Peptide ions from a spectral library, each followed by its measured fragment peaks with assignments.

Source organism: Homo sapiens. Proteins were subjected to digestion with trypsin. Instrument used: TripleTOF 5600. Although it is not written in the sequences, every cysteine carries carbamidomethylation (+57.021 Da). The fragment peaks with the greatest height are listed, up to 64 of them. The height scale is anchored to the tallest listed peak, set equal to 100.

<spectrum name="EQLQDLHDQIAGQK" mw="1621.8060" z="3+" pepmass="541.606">
<peaks>
<ion mz="84.049" intensity="33"/>
<ion mz="86.097" intensity="35" ion="immonium L/I"/>
<ion mz="101.073" intensity="19" ion="immonium Q"/>
<ion mz="102.055" intensity="19" ion="a(1)"/>
<ion mz="129.067" intensity="25" ion="int(AG)"/>
<ion mz="136.076" intensity="18"/>
<ion mz="147.117" intensity="22"/>
<ion mz="197.131" intensity="18"/>
<ion mz="212.099" intensity="19"/>
<ion mz="218.149" intensity="47"/>
<ion mz="223.075" intensity="19"/>
<ion mz="229.109" intensity="17"/>
<ion mz="240.097" intensity="61" ion="b(2)-H2O"/>
<ion mz="242.153" intensity="31" ion="int(QL)"/>
<ion mz="258.110" intensity="27" ion="b(2)"/>
<ion mz="325.186" intensity="23"/>
<ion mz="332.195" intensity="27" ion="y(3)"/>
<ion mz="336.154" intensity="20"/>
<ion mz="353.188" intensity="52" ion="b(3)-H2O"/>
<ion mz="357.171" intensity="31"/>
<ion mz="366.181" intensity="17" ion="int(DLH)"/>
<ion mz="403.232" intensity="37" ion="y(4)"/>
<ion mz="427.754" intensity="17"/>
<ion mz="448.734" intensity="23" ion="y(8)++"/>
<ion mz="449.232" intensity="33"/>
<ion mz="464.234" intensity="20"/>
<ion mz="493.252" intensity="21"/>
<ion mz="494.248" intensity="20"/>
<ion mz="505.278" intensity="58" ion="y(9)++"/>
<ion mz="520.557" intensity="21"/>
<ion mz="535.604" intensity="21" ion="precursor-H2O+++"/>
<ion mz="562.797" intensity="76" ion="y(10)++"/>
<ion mz="592.235" intensity="17"/>
<ion mz="602.294" intensity="17" ion="b(10)-NH3++"/>
<ion mz="609.283" intensity="30"/>
<ion mz="617.826" intensity="18" ion="y(11)-H2O++"/>
<ion mz="618.306" intensity="60" ion="y(11)-NH3++"/>
<ion mz="618.323" intensity="31"/>
<ion mz="623.201" intensity="19"/>
<ion mz="623.243" intensity="23"/>
<ion mz="626.797" intensity="23"/>
<ion mz="626.829" intensity="81" ion="y(11)++"/>
<ion mz="628.288" intensity="18"/>
<ion mz="644.369" intensity="31" ion="y(6)"/>
<ion mz="665.856" intensity="21"/>
<ion mz="683.332" intensity="20"/>
<ion mz="683.367" intensity="100" ion="y(12)++"/>
<ion mz="708.310" intensity="19"/>
<ion mz="718.360" intensity="24"/>
<ion mz="720.311" intensity="21"/>
<ion mz="738.375" intensity="24" ion="y(13)-H2O++"/>
<ion mz="759.386" intensity="43" ion="y(7)"/>
<ion mz="759.414" intensity="23"/>
<ion mz="780.354" intensity="18"/>
<ion mz="790.367" intensity="23"/>
<ion mz="833.399" intensity="22"/>
<ion mz="854.507" intensity="22"/>
<ion mz="861.408" intensity="25"/>
<ion mz="865.351" intensity="61"/>
<ion mz="896.467" intensity="35" ion="y(8)"/>
<ion mz="936.368" intensity="19"/>
<ion mz="1089.494" intensity="29" ion="b(9)-H2O"/>
<ion mz="1124.547" intensity="25" ion="y(10)"/>
</peaks>
</spectrum>
ID confidence: 99%

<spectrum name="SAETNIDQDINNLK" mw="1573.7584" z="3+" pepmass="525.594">
<peaks>
<ion mz="86.099" intensity="66" ion="immonium L/I"/>
<ion mz="120.083" intensity="39"/>
<ion mz="129.103" intensity="29" ion="y(1)-H2O"/>
<ion mz="131.083" intensity="32" ion="a(2)"/>
<ion mz="133.063" intensity="19"/>
<ion mz="159.078" intensity="26" ion="b(2)"/>
<ion mz="201.127" intensity="29"/>
<ion mz="213.083" intensity="22"/>
<ion mz="228.136" intensity="26"/>
<ion mz="260.196" intensity="27" ion="y(2)"/>
<ion mz="270.112" intensity="24" ion="b(3)-H2O"/>
<ion mz="274.184" intensity="100"/>
<ion mz="276.157" intensity="22"/>
<ion mz="327.133" intensity="24"/>
<ion mz="359.184" intensity="23"/>
<ion mz="360.132" intensity="21"/>
<ion mz="371.153" intensity="24" ion="b(4)-H2O"/>
<ion mz="416.259" intensity="35"/>
<ion mz="422.770" intensity="25"/>
<ion mz="435.216" intensity="22"/>
<ion mz="471.255" intensity="39" ion="y(4)-NH3"/>
<ion mz="480.287" intensity="34"/>
<ion mz="480.765" intensity="23"/>
<ion mz="483.273" intensity="27"/>
<ion mz="485.190" intensity="36" ion="b(5)-H2O"/>
<ion mz="488.280" intensity="27" ion="y(4)"/>
<ion mz="488.297" intensity="73"/>
<ion mz="489.283" intensity="29"/>
<ion mz="502.284" intensity="77"/>
<ion mz="502.307" intensity="28"/>
<ion mz="503.196" intensity="39"/>
<ion mz="503.219" intensity="57" ion="b(5)"/>
<ion mz="515.327" intensity="22"/>
<ion mz="517.268" intensity="20"/>
<ion mz="544.328" intensity="22"/>
<ion mz="563.267" intensity="25"/>
<ion mz="563.284" intensity="29"/>
<ion mz="570.284" intensity="26"/>
<ion mz="571.356" intensity="24"/>
<ion mz="599.276" intensity="22" ion="b(6)-NH3"/>
<ion mz="601.364" intensity="66" ion="y(5)"/>
<ion mz="614.288" intensity="29"/>
<ion mz="616.292" intensity="62" ion="b(6)"/>
<ion mz="616.339" intensity="22"/>
<ion mz="617.794" intensity="24"/>
<ion mz="649.816" intensity="29"/>
<ion mz="681.844" intensity="46"/>
<ion mz="687.363" intensity="37"/>
<ion mz="692.329" intensity="26"/>
<ion mz="706.846" intensity="29"/>
<ion mz="716.387" intensity="63" ion="y(6)"/>
<ion mz="716.427" intensity="22"/>
<ion mz="717.412" intensity="54"/>
<ion mz="736.374" intensity="29"/>
<ion mz="781.287" intensity="22"/>
<ion mz="827.438" intensity="38" ion="y(7)-NH3"/>
<ion mz="844.422" intensity="22"/>
<ion mz="844.458" intensity="71" ion="y(7)"/>
<ion mz="942.406" intensity="19"/>
<ion mz="942.466" intensity="22" ion="y(8)-NH3"/>
<ion mz="959.461" intensity="48" ion="y(8)"/>
<ion mz="960.502" intensity="24"/>
<ion mz="1087.541" intensity="29"/>
</peaks>
</spectrum>
ID confidence: 99%